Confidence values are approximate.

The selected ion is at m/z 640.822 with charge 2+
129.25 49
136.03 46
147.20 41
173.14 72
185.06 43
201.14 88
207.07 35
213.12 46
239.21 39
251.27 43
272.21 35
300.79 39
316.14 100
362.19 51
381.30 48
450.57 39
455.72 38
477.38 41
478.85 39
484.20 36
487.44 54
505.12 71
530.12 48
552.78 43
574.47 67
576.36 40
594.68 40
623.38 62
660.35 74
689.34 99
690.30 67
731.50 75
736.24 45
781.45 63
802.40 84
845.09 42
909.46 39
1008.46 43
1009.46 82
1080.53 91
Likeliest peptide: AEDYIDIVQSK
Probability correct: 99%
PTMs: none; Chemical formula: C56H89N13O21; Share of listed intensity explained: 34%; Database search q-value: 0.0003; Species: Danio rerio; Observed mass: 1279.629 Da
Fragment annotation: b3 = 316.14, y6 = 689.34, y9 = 1080.53, b2 = 201.14, y7 = 802.40, a2 = 173.14, y5 = 574.47, y3 = 362.19, imm(Y) = 136.03, y1 = 147.20

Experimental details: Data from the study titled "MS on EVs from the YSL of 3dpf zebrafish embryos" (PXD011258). This sample is of Danio rerio origin. Sample conditions: material: extracellular vesicles. The proteins had been digested by trypsin. MS instrument: LTQ Orbitrap | fragmentation: HCD. Fragment m/z values are accurate only to about 0.5.